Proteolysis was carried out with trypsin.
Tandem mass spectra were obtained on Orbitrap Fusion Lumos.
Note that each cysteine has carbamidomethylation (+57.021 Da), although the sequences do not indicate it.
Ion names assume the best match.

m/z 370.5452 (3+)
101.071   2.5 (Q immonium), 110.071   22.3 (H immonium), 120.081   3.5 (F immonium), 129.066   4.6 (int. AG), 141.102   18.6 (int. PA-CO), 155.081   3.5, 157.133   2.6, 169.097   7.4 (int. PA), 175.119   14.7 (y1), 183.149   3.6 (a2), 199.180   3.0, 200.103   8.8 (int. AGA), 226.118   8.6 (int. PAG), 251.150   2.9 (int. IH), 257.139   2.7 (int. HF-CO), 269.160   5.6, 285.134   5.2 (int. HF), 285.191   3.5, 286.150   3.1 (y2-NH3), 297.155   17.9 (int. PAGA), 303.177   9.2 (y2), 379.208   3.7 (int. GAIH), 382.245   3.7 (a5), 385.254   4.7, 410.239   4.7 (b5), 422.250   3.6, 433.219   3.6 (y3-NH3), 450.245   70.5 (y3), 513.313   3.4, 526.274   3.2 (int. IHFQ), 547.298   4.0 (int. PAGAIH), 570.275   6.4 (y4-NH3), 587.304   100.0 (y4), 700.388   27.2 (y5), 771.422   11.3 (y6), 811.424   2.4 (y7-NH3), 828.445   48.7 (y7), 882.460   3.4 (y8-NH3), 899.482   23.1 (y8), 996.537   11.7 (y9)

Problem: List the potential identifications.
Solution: LPAGAIHFQR - confident